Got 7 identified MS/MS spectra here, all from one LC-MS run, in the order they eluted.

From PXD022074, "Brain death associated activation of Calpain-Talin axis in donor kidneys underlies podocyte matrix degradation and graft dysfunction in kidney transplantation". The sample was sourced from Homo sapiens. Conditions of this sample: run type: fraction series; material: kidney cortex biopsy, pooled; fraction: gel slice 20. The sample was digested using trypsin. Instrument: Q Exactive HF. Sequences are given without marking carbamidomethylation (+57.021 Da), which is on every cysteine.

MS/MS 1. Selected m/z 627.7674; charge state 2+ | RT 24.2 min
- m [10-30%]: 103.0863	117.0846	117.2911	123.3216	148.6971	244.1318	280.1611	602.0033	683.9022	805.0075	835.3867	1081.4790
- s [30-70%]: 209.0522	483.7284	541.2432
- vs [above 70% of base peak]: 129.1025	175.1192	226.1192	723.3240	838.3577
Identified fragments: 838.3577: y6, 723.3240: y5, 175.1192: y1, 483.7284: y7 2+, 541.2432: y8 2+, 1081.4790: y8, 244.1318: internal-DK
Matches:
1) (+42.01)-MDKDCEMKR	secure
Precursor mass error: -0.0 ppm
Intensity explained: 50%
Cleavages seen: 5 of 8
Taxon: Homo sapiens

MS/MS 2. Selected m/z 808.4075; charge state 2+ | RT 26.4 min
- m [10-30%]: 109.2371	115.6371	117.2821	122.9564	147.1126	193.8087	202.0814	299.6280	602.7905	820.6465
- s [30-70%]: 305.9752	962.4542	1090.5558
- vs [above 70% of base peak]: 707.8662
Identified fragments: 707.8662: y12 2+, 1090.5558: b10, 962.4542: y8, 147.1126: y1, 602.7905: y10 2+, 202.0814: b2
Matches:
1) NSPLNKAEVHESYK	probable
Precursor mass error: +0.2 ppm
Intensity explained: 57%
Cleavages seen: 5 of 13
Taxon: Homo sapiens

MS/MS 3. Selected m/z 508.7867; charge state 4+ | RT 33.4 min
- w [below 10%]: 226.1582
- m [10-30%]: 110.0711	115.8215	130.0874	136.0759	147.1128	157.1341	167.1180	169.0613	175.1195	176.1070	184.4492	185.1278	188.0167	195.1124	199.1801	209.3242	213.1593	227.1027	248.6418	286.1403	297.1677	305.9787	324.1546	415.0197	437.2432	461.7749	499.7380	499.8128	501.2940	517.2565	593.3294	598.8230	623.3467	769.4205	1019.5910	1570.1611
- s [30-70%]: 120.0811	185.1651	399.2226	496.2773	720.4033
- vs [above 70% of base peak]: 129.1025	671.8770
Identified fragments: 671.8770: y13 2+, 129.1025: y1-H2O, 496.2773: b5, 399.2226: b4, 185.1651: a2, 720.4033: y14 2+, 1019.5910: y10, 213.1593: b2, 147.1128: y1, 110.0711: immonium H, 623.3467: y12 2+, 501.2940: y10-H2O 2+, 227.1027: internal-PE, 593.3294: b6, 324.1546: internal-PPE, 195.1124: internal-PP, 286.1403: internal-VEG, 461.7749: y9 2+, 130.0874: y1-NH3, 769.4205: b8-H2O, 167.1180: internal-PP-CO
Matches:
1) LVEGPPPPPEPPKTAVAHAK	probable
Precursor mass error: +1.2 ppm
Intensity explained: 63%
Cleavages seen: 9 of 19
Taxon: Homo sapiens

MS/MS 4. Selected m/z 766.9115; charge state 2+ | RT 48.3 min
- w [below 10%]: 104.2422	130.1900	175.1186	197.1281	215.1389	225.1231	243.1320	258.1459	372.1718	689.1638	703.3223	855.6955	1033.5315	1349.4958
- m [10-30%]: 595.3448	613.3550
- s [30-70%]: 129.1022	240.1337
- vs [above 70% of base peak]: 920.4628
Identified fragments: 920.4628: y8, 129.1022: y1-H2O, 613.3550: b5, 595.3448: b5-H2O, 1033.5315: y9, 225.1231: b2-H2O, 243.1320: b2, 703.3223: internal-PGFQCL, 215.1389: a2, 372.1718: b3
Matches:
1) ELEKIPGFQCLAK	probable
Precursor mass error: +1.0 ppm
Intensity explained: 74%
Cleavages seen: 4 of 12
Taxon: Homo sapiens

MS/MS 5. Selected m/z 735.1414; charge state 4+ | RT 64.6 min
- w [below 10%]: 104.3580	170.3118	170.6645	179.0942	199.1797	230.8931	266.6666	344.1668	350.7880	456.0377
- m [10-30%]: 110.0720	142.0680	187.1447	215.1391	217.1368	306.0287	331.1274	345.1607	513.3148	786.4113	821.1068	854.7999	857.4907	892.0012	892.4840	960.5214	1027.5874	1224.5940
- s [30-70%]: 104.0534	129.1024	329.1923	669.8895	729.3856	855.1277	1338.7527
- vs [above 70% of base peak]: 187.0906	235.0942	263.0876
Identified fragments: 263.0876: b2, 235.0942: a2, 1338.7527: y13, 104.0534: immonium M, 669.8895: y13 2+, 729.3856: y7, 329.1923: y3, 855.1277: y24 3+ M+1, 187.1447: internal-IT-CO, 1027.5874: y10, 513.3148: y5, 857.4907: y8, 854.7999: y24 3+, 821.1068: y23 3+, 110.0720: immonium H, 215.1391: internal-IT, 892.4840: y25 3+
Matches:
1) MMITSQDVLHSWAVPTLGLKTDAIPGR	probable
Precursor mass error: +3.8 ppm
Intensity explained: 62%
Cleavages seen: 9 of 26
Taxon: Homo sapiens

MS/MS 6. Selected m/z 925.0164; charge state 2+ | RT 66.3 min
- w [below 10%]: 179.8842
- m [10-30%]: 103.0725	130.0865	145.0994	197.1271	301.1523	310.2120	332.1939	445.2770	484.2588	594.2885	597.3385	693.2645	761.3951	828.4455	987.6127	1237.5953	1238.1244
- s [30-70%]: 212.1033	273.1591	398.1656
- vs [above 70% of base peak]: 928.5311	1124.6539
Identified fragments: 1124.6539: y10, 928.5311: y8, 398.1656: internal-PNGE, 212.1033: internal-PN, 484.2588: internal-PCLL, 445.2770: y4, 197.1271: b2-H2O, 310.2120: b3-H2O, 332.1939: y3, 594.2885: internal-PNGEPV, 130.0865: y1-NH3
Matches:
1) LTLPNGEPVPCLLLANK	probable
Precursor mass error: +0.2 ppm
Intensity explained: 68%
Cleavages seen: 4 of 16
Taxon: Homo sapiens

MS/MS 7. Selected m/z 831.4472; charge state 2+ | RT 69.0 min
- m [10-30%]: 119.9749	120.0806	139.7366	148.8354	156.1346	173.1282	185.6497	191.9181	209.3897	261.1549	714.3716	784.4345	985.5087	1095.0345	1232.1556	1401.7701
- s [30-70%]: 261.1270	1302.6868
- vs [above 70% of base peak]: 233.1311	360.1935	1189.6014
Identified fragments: 1189.6014: y10, 233.1311: a2, 360.1935: b3, 1302.6868: y11, 261.1270: b2, 1401.7701: y12, 985.5087: y8, 784.4345: y6, 120.0806: immonium F
Matches:
1) M(+15.99)IVLGFSNPINWVR	probable
Precursor mass error: +2.4 ppm
Intensity explained: 72%
Cleavages seen: 5 of 13
Taxon: Homo sapiens